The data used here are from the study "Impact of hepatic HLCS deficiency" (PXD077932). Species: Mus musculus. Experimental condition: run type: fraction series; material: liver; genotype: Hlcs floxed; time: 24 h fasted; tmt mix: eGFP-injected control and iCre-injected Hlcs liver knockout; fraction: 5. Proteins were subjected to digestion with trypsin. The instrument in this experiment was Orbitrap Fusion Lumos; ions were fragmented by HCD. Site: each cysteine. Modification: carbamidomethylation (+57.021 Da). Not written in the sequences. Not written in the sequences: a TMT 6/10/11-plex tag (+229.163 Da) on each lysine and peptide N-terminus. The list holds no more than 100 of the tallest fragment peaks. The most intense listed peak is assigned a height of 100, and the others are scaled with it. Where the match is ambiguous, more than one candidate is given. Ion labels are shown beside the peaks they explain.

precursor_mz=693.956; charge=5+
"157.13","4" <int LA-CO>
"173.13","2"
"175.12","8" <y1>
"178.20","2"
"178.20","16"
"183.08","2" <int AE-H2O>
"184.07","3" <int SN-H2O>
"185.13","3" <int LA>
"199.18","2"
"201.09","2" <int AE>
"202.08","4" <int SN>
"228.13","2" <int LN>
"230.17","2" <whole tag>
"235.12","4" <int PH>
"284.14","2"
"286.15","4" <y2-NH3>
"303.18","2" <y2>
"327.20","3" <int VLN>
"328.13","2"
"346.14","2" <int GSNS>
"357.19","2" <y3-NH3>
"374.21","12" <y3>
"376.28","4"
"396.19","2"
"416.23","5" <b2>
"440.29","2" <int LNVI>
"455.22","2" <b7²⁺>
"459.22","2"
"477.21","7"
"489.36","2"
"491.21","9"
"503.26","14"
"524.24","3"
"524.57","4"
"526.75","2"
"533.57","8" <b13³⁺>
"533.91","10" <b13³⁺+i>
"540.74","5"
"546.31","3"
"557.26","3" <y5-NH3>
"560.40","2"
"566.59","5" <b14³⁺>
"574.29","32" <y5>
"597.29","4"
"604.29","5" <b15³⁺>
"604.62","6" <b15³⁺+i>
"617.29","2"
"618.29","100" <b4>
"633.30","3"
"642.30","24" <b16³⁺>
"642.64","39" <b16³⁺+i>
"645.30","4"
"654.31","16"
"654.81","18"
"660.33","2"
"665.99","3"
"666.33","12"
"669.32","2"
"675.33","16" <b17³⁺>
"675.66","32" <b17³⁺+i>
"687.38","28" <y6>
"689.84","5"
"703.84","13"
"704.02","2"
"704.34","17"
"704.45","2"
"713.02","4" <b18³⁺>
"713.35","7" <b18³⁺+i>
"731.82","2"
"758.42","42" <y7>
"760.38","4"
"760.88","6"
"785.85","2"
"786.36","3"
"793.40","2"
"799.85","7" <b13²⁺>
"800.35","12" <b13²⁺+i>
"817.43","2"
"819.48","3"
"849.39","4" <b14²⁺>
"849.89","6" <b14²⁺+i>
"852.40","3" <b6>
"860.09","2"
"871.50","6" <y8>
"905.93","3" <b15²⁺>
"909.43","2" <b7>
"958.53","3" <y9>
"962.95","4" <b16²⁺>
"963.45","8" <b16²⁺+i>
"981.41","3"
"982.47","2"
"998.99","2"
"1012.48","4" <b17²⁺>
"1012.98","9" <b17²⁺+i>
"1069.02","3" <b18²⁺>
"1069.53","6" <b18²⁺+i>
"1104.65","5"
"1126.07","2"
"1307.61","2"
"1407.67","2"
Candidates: {"ADSDPHGPHTCGHVLNVIIGSNSLALAEAQR": "99%"}
Modifications: only the fixed ones
Molecular formula: C144[13C]4H238N45[15N]O48S
Theoretical neutral mass: 3464.7422 Da
Share of listed intensity explained: 69%
Cleavages seen: 18 of 30
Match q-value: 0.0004
Organism: Mus musculus
Order taken from the database: A1-D2, S3-D4, P5-H6, P8-H13, I19-N22, A27-E28